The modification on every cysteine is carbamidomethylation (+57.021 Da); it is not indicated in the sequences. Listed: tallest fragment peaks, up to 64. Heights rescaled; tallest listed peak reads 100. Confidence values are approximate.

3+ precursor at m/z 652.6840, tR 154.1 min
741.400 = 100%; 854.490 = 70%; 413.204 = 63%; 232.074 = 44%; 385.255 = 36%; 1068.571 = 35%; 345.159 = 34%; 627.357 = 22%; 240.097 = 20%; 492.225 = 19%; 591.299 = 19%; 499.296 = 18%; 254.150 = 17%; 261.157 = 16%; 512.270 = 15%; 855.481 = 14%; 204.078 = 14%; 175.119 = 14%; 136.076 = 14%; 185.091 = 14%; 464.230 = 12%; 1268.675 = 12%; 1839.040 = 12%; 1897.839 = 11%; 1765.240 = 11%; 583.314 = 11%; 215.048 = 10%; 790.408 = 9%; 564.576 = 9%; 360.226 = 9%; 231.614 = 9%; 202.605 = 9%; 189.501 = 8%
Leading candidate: ACLFVPSIDVLNQNPLR
Match probability: 99%
Calculated mass: 1955.0299 Da
Error: +0.2 ppm
Matched intensity: 78%
Backbone bonds with an ion: 12 of 16
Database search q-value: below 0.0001
Organism: Mus musculus
Neutral mass: 1955.030 Da
Assignments: 175.119 (y1) | 385.255 (y3) | 499.296 (y4) | 627.357 (y5) | 741.400 (y6) | 854.490 (y7) | 1068.571 (y9) | 1268.675 (y11) | 232.074 (b2) | 345.159 (b3) | 492.225 (b4) | 591.299 (b5) | 204.078 (a2) | 464.230 (a4) | 185.091 (internal-PS) | 261.157 (internal-LF) | 360.226 (internal-LFV) | 413.204 (internal-PSID) | 512.270 (internal-PSIDV)

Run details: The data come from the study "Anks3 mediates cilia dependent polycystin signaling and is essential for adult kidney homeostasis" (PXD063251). Sample source (organism): Mus musculus. Conditions of this sample: strain: Pkd1 flox/flox; Pax8rtTA; TetOCre; material: primary kidney cell culture; extract: anti-Anks3 immunoprecipitate, 75 kDa gel band. Protein digestion was performed with trypsin. Mass spectrometer: Q Exactive Plus.